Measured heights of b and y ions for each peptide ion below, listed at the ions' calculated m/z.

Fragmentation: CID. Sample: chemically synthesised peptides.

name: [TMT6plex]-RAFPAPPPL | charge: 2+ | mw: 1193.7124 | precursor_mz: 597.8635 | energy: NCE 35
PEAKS
229.155		20 (y2)
326.207		40 (y3)
351.218		2 (b4^2)
386.271		8 (b1)
386.737		3 (b5^2)
423.260		74 (y4)
435.263		64 (b6^2)
457.308		2 (b2)
483.790		86 (b7^2)
532.316		15 (b8^2)
604.377		5 (b3)
701.430		2 (b4)
738.419		2 (y7)
772.467		100 (b5)
869.519		25 (b6)
966.572		1 (b7)
//

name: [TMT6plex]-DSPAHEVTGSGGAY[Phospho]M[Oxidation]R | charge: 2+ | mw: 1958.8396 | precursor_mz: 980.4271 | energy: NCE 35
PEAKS
322.154		4 (y2)
345.197		100 (b1)
432.229		34 (b2)
447.662		3 (y8^2)
529.282		6 (b3)
533.772		1 (b8^2)
547.720		4 (y10^2)
562.283		2 (b9^2)
565.184		7 (y3)
600.319		25 (b4)
605.799		8 (b10^2)
612.242		4 (y11^2)
634.309		3 (b11^2)
636.221		4 (y4)
662.820		4 (b12^2)
680.771		6 (y12^2)
693.243		21 (y5)
698.339		4 (b13^2)
716.290		6 (y13^2)
737.378		45 (b5)
750.264		43 (y6)
764.816		6 (y14^2)
808.332		43 (y15^2)
819.854		17 (b14^2)
837.296		20 (y7)
866.421		85 (b6)
893.371		27 (b15^2)
894.318		73 (y8)
965.489		55 (b7)
995.365		23 (y9)
1066.537		26 (b8)
1094.434		44 (y10)
1123.558		16 (b9)
1210.590		20 (b10)
1223.476		10 (y11)
1267.612		17 (b11)
1324.633		5 (b12)
1360.535		21 (y12)
1395.670		12 (b13)
1431.572		16 (y13)
1528.625		36 (y14)
1615.657		83 (y15)
1638.700		3 (b14)
1785.735		5 (b15)
//

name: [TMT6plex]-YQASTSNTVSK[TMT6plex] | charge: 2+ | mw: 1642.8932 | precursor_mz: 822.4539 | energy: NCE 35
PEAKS
376.276		41 (y1)
393.234		55 (b1)
463.308		100 (y2)
521.292		97 (b2)
562.376		37 (y3)
592.329		69 (b3)
626.341		2 (y10^2)
663.424		34 (y4)
679.361		47 (b4)
777.467		42 (y5)
780.409		38 (b5)
864.499		55 (y6)
867.441		19 (b6)
965.547		51 (y7)
981.484		33 (b7)
1052.578		76 (y8)
1082.532		41 (b8)
1123.616		69 (y9)
1181.600		51 (b9)
1251.674		75 (y10)
1268.632		29 (b10)
//

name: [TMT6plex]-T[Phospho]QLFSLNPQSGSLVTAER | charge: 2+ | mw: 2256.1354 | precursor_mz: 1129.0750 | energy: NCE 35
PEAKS
375.199		4 (y3)
411.184		11 (b1)
460.246		2 (y9^2)
476.246		15 (y4)
524.275		2 (y10^2)
539.243		5 (b2)
572.801		10 (y11^2)
575.315		9 (y5)
629.823		1 (y12^2)
652.327		18 (b3)
686.365		2 (y13^2)
688.399		10 (y6)
775.431		9 (y7)
799.395		30 (b4)
803.415		1 (y15^2)
832.452		18 (y8)
859.957		3 (y16^2)
886.427		10 (b5)
919.484		23 (y9)
923.987		5 (y17^2)
999.511		11 (b6)
1047.543		10 (y10)
1113.554		40 (b7)
1144.596		100 (y11)
1210.607		4 (b8)
1258.639		49 (y12)
1338.666		8 (b9)
1371.723		17 (y13)
1425.698		7 (b10)
1458.755		36 (y14)
1569.751		3 (b12)
1605.823		21 (y15)
1682.835		2 (b13)
1718.907		10 (y16)
1781.904		8 (b14)
1846.966		14 (y17)
1882.951		5 (b15)
//

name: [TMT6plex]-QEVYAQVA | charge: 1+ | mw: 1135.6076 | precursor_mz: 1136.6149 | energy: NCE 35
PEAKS
358.229		4 (b1)
487.271		23 (b2)
586.340		31 (b3)
749.403		41 (b4)
820.440		46 (b5)
948.499		100 (b6)
1047.567		100 (b7)
//

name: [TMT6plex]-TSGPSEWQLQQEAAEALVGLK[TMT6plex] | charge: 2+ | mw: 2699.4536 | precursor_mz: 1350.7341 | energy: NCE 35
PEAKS
376.276		10 (y1)
418.250		6 (b2)
475.271		6 (b3)
489.360		11 (y2)
546.381		99 (y3)
572.324		3 (b4)
645.450		58 (y4)
659.356		12 (b5)
758.534		39 (y5)
788.399		66 (b6)
829.571		66 (y6)
957.038		2 (y15^2)
958.613		24 (y7)
974.478		48 (b7)
1029.651		48 (y8)
1065.076		2 (y17^2)
1100.688		70 (y9)
1102.537		100 (b8)
1113.602		5 (y18^2)
1142.113		5 (y19^2)
1185.629		3 (y20^2)
1215.621		68 (b9)
1229.730		44 (y10)
1357.789		5 (y11)
1471.738		25 (b11)
1485.847		46 (y12)
1598.932		48 (y13)
1600.781		48 (b12)
1671.818		31 (b13)
1726.990		31 (y14)
1742.855		29 (b14)
1871.897		34 (b15)
1913.069		29 (y15)
1942.934		25 (b16)
//

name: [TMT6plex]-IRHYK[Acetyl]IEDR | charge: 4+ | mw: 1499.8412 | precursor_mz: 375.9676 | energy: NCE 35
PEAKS
175.119		12 (y1)
266.640		8 (y4^2)
290.146		21 (y2)
318.711		39 (b3^2)
323.866		81 (b5^3)
334.838		2 (y7^3)
343.254		1 (b1)
351.693		4 (y5^2)
361.561		14 (b6^3)
386.872		3 (y8^3)
400.242		11 (b4^2)
404.575		10 (b7^3)
419.188		55 (y3)
433.224		24 (y6^2)
442.917		11 (b8^3)
485.295		100 (b5^2)
499.355		5 (b2)
532.273		34 (y4)
541.837		25 (b6^2)
606.359		2 (b7^2)
702.378		2 (y5)
//

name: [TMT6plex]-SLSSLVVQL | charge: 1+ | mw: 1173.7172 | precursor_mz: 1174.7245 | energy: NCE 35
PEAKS
430.286		3 (b2)
517.318		5 (b3)
604.350		16 (b4)
717.434		44 (b5)
816.503		100 (b6)
915.571		98 (b7)
1043.630		65 (b8)
//

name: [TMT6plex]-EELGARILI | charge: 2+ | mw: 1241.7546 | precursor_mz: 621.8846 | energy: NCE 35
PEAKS
245.186		3 (y2)
358.270		1 (y3)
359.213		20 (b1)
442.782		2 (y8^2)
443.253		84 (b6^2)
488.255		43 (b2)
499.795		30 (b7^2)
514.371		6 (y4)
556.337		100 (b8^2)
585.408		4 (y5)
601.339		19 (b3)
642.430		18 (y6)
658.361		14 (b4)
729.398		11 (b5)
755.514		45 (y7)
884.556		27 (y8)
885.499		14 (b6)
998.583		2 (b7)
1111.667		1 (b8)
//

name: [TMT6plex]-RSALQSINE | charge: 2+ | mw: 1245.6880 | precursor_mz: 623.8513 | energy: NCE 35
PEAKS
262.103		19 (y2)
329.216		4 (b4^2)
375.187		2 (y3)
386.271		7 (b1)
393.245		25 (b5^2)
436.761		66 (b6^2)
462.219		4 (y4)
473.303		4 (b2)
493.303		65 (b7^2)
544.340		7 (b3)
550.325		100 (b8^2)
590.278		3 (y5)
657.424		15 (b4)
703.362		1 (y6)
785.483		26 (b5)
872.515		20 (b6)
985.599		37 (b7)
1099.642		3 (b8)
//

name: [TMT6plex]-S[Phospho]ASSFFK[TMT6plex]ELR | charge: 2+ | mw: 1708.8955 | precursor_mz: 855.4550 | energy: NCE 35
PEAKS
288.203		85 (y2)
397.169		18 (b1)
417.246		23 (y3)
461.290		6 (y5^2)
468.206		8 (b2)
534.824		98 (y6^2)
555.238		5 (b3)
578.340		6 (y7^2)
621.856		6 (y8^2)
647.336		13 (b7^2)
657.374		100 (y9^2)
711.857		11 (b8^2)
768.399		41 (b9^2)
774.503		55 (y4)
789.338		40 (b5)
921.572		29 (y5)
936.407		25 (b6)
1068.640		40 (y6)
1155.672		46 (y7)
1242.704		43 (y8)
1293.664		15 (b7)
1313.741		82 (y9)
1422.707		43 (b8)
1535.791		45 (b9)
//